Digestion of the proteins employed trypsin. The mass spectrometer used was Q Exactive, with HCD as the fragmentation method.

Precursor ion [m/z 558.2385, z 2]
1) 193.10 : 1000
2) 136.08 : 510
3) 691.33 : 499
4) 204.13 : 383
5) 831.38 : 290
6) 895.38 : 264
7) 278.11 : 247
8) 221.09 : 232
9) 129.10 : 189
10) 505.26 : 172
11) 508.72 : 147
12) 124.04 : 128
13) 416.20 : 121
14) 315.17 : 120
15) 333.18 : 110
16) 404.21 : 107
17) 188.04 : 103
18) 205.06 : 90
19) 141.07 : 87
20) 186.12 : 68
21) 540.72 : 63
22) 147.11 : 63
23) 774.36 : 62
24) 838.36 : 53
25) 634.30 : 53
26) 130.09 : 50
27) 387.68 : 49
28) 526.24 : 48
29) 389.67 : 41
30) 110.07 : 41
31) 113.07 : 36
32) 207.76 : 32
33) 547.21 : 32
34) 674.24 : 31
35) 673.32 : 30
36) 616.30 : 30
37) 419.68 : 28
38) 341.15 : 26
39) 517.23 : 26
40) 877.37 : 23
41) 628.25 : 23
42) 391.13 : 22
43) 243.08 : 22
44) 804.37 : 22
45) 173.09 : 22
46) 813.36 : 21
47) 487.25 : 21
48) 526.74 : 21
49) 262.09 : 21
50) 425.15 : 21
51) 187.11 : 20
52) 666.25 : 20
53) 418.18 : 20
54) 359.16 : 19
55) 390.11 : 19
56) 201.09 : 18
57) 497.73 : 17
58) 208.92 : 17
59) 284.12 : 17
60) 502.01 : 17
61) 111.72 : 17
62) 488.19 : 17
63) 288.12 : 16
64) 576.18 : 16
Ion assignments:
m/z 147.11: y1 +K
m/z 204.13: y2 +G
m/z 333.18: y3 +E
m/z 404.21: y4 +A
m/z 505.26: y5 +T
m/z 634.30: y6 +E
m/z 691.33: y7 +G
m/z 838.36: y8 +M[Oxidation]
m/z 419.68: y8++
m/z 895.38: y9 +G
m/z 221.09: b2 +GY
m/z 278.11: b3 +G
m/z 425.15: b4 +M[Oxidation]
m/z 129.10: y1-H2O
m/z 130.09: y1-NH3
m/z 186.12: y2-H2O
m/z 187.11: y2-NH3
m/z 315.17: y3-H2O
m/z 487.25: y5-H2O
m/z 616.30: y6-H2O
m/z 673.32: y7-H2O
m/z 774.36: y8-CH4SO
m/z 387.68: y8-CH4SO++
m/z 831.38: y9-CH4SO
m/z 877.37: y9-H2O
m/z 418.18: b5-CH4SO
m/z 547.21: b6-CH4SO
m/z 193.10: a2
m/z 526.24: precursor-CH4SO++
m/z 173.09: int(TA)
m/z 201.09: int(AE)
m/z 205.06: int(GM[Oxidation])
m/z 262.09: int(GM[Oxidation]G)
m/z 359.16: int(GETA)
m/z 391.13: int(GM[Oxidation]GE)
m/z 136.08: Imm-Y
Rank 1: GYGM[Oxidation]GETAEGK
Estimated confidence: 99%
Runners-up: -
Modifications: oxidation on M4; Chemical formula: C45H70N12O19S; Calculated monoisotopic mass: 1114.4601 Da; Precursor mass error: +2.1 ppm; Backbone bonds with an ion: 9 of 10; Order not shown by the fragments: G1-Y2